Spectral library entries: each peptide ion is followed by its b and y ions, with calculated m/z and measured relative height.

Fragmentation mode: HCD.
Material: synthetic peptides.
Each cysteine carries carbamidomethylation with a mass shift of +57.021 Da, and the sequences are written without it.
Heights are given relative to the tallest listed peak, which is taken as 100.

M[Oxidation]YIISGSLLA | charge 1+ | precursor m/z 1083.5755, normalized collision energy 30
1. [424.1901]=100 b3
2. [311.1060]=40 b2
3. [537.2741]=16 b4
4. [768.3597]=12 b7
5. [624.3062]=7 b5
6. [881.4437]=4 b8

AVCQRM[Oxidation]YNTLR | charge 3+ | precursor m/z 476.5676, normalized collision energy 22
1. [629.2950]=100 y9^2
2. [549.2797]=11 y8^2
3. [171.1128]=10 b2
4. [678.8292]=5 y10^2
5. [485.2504]=4 y7^2
6. [503.2936]=3 y4
7. [331.1435]=2 b3
8. [389.2507]=2 y3
9. [666.3569]=2 y5

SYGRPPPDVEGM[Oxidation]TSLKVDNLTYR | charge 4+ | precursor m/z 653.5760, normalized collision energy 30
1. [787.7338]=100 y21^3
2. [757.3876]=77 y13^2
3. [870.4105]=66 b8
4. [821.9089]=52 y14^2
5. [464.2252]=24 b4
6. [655.3591]=24 y11^2
7. [880.4523]=23 y7
8. [969.4789]=23 b9
9. [329.6690]=18 b6^2
10. [781.3839]=18 y6
11. [1008.5472]=18 y8
12. [604.8353]=17 y10^2
13. [251.1026]=15 b2
14. [281.1426]=15 b5^2
15. [666.3569]=15 y5
16. [439.2299]=14 y3
17. [485.2431]=14 b9^2
18. [728.8768]=14 y12^2
19. [716.6929]=13 y19^3
20. [977.4830]=12 y17^2
21. [549.7643]=11 b10^2
22. [928.9565]=11 y16^2
23. [1098.5215]=9 b10
24. [435.7089]=8 b8^2
25. [175.1190]=7 y1
26. [1074.5358]=7 y19^2
27. [842.0882]=6 y22^3
28. [338.1823]=4 y2
29. [378.1954]=4 b7^2
30. [504.7773]=4 y8^2
31. [578.2751]=4 b11^2
32. [684.3420]=4 y18^3
33. [552.3140]=3 y4
34. [561.2780]=3 b5
35. [651.7928]=3 b12^2
36. [1121.6313]=3 y9

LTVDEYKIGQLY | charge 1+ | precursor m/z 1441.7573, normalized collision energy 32
1. [962.5193]=100 b8
2. [558.2770]=46 b5
3. [849.4352]=44 b7
4. [721.4243]=30 y6
5. [1019.5408]=28 b9
6. [884.4876]=24 y7
7. [1147.5994]=23 b10
8. [429.2344]=14 b4
9. [1260.6835]=12 b11